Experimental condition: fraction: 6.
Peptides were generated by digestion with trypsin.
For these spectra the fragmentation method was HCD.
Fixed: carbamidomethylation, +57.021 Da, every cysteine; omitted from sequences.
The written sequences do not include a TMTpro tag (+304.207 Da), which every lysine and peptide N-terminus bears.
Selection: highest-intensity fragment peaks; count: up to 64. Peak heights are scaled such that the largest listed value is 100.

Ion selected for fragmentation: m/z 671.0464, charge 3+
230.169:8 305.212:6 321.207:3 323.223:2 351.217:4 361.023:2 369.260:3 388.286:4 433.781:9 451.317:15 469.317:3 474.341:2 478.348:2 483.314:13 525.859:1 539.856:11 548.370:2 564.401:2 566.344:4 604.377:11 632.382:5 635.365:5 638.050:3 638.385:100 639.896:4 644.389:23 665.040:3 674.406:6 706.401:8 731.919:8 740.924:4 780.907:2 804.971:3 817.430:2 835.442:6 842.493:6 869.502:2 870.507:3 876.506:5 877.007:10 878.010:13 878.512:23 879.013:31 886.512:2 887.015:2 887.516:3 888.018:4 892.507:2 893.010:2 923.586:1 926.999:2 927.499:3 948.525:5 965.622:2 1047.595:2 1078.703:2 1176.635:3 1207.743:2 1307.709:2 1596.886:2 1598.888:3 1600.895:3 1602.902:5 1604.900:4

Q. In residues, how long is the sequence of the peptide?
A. Residue count: 9.

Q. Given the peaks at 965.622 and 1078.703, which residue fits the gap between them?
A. With a residue mass of 113.084, leucine or isoleucine (L/I) matches the gap of 113.081.

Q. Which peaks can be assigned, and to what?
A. y1 +K at 451.317, y2 +D at 566.344, b1^2 +K at 369.260, b2^2 +E at 433.781, b3 +V at 965.622, b3^2 at 483.314, b4 +I at 1078.703, b4^2 at 539.856, b5 +E at 1207.743, b5^2 at 604.377, b6^2 +A at 639.896, b8^2 +S(+79.97)D at 780.907, y3-H3PO4 at 635.365, y4-H3PO4 at 706.401, y5-H3PO4 at 835.442, y6-H3PO4 at 948.525, y7-H3PO4 at 1047.595, y8-H3PO4 at 1176.635, b7-H3PO4^2 at 674.406, b8-H3PO4^2 at 731.919, precursor-H3PO4^3 at 638.385, precursor-H2O^3 at 665.040, whole tag at 305.212

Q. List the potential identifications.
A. KEVIEAS(+79.97)DK (confidence 0.99)

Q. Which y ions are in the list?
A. y1 and y2.

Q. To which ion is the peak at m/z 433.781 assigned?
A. The peak at m/z 433.781 belongs to b2^2, i.e. the first 2 residues (KE), charge 2+.

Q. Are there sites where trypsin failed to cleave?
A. 1; cleavage was missed after K1.

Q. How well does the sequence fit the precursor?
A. Calc. m/z 671.0479, error -2.3 ppm.